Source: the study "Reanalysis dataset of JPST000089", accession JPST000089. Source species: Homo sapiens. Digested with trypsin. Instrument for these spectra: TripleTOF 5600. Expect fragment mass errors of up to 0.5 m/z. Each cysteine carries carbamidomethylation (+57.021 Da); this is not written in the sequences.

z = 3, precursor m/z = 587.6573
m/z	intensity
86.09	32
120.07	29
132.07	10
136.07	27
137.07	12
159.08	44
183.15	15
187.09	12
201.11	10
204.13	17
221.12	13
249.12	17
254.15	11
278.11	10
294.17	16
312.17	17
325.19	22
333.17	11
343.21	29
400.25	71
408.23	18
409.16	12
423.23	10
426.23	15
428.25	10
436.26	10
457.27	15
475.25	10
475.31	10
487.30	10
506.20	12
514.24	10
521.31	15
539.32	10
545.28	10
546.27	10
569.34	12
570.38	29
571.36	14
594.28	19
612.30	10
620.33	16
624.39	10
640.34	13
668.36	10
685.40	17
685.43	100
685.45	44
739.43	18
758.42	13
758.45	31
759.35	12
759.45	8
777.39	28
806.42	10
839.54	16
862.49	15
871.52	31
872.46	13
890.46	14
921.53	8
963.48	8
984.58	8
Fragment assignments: b9 = 685.43; b4 = 400.25; b2 = 159.08; immonium L/I = 86.09; y2 = 312.17; y2-H2O = 294.17; b5 = 457.27; b15++ = 569.34; b3-H2O = 254.15; b11++ = 428.25; b6 = 514.24; y5 = 624.39; b9-NH3 = 668.36
Call: GTLQGGGGGGIPAGGGRVHR
Match probability: 90%
Modified residues: none
Elemental formula: C72H121N29O23
Theoretical neutral mass: 1759.9190 Da
Precursor mass error: +17.6 ppm
Share of listed intensity explained: 31%
Order taken from the database: G1-T2, L3-Q4, G10-I11, P12-G15, G16-V18, H19-R20